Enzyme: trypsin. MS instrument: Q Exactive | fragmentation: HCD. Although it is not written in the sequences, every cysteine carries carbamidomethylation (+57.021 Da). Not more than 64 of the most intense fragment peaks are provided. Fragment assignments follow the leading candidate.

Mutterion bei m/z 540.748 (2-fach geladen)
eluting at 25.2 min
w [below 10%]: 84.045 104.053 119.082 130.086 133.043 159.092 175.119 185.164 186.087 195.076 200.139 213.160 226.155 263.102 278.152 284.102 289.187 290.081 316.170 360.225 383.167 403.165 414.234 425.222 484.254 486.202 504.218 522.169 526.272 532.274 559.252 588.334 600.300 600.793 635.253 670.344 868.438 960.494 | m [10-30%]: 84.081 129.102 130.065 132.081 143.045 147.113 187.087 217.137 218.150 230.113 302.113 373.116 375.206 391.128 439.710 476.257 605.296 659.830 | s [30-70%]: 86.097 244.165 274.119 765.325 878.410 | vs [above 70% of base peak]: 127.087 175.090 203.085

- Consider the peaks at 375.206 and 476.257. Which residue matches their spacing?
  The step is 101.051; threonine (T) has residue mass 101.048 and matches it.

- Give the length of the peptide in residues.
  9 amino acid residues.

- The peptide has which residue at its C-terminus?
  Residue: lysine (K).

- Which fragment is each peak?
  147.113: y1
244.165: y2
375.206: y3
476.257: y4
605.296: y5
765.325: y6
383.167: y6^2
878.410: y7
439.710: y7^2
203.085: b2
316.170: b3
129.102: y1-18
130.086: y1-17
226.155: y2-18
175.090: a2
290.081: internal CQ[Deamidated]
373.116: internal CQ[Deamidated]T-18
391.128: internal CQ[Deamidated]T
403.165: internal ICQ[Deamidated]
522.169: internal CQ[Deamidated]TM
84.081: Imm-K-17
86.097: Imm-L/I
104.053: Imm-M
133.043: Imm-C(cam)

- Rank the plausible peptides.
    AMICQ[Deamidated]TMPK (confident)

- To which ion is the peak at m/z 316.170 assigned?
  Peak m/z 316.170 -> b3: the first 3 residues (AMI), charge 1+.

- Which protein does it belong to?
  Uncharacterized protein (PSYICH_LOCUS2983, A0A9P0CMK9), residues 179 to 187.

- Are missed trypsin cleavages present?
  None were missed.

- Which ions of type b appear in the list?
  b2 and b3.